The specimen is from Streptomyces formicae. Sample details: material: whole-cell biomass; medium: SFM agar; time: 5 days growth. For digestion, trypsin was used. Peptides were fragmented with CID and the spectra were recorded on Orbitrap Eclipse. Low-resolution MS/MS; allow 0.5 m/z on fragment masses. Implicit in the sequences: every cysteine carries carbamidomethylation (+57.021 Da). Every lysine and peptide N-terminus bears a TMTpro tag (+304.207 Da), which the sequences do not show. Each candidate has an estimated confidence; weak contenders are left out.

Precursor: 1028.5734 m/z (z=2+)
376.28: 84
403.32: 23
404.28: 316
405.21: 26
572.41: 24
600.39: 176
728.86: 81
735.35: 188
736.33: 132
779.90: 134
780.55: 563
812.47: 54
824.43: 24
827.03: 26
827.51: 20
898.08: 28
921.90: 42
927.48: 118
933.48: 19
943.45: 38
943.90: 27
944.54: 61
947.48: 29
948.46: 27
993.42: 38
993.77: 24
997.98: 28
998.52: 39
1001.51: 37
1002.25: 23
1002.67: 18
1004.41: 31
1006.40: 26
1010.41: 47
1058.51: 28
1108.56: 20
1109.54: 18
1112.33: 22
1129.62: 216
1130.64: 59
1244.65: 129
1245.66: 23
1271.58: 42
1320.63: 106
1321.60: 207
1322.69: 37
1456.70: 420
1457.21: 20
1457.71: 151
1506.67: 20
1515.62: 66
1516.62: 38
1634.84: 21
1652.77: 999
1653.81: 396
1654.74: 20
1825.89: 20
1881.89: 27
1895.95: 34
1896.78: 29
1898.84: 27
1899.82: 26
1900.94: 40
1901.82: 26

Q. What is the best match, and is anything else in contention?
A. VPVPDDAGGPPTVLVYR
Confidence: confident

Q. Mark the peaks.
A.
- 376.28: a1
- 404.28: b1
- 405.21: b1 M+1
- 572.41: a3
- 600.39: b3
- 728.86: y14^2+
- 812.47: b5
- 827.03: y16^2+
- 927.48: b6
- 944.54: y8
- 998.52: b7
- 1001.51: y9
- 1058.51: y10
- 1129.62: y11
- 1130.64: y11 M+1
- 1244.65: y12
- 1245.66: y12 M+1
- 1456.70: y14
- 1506.67: b13
- 1634.84: y16-H2O
- 1652.77: y16
- 1653.81: y16 M+1
- 1881.89: b16

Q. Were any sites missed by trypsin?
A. The peptide contains none.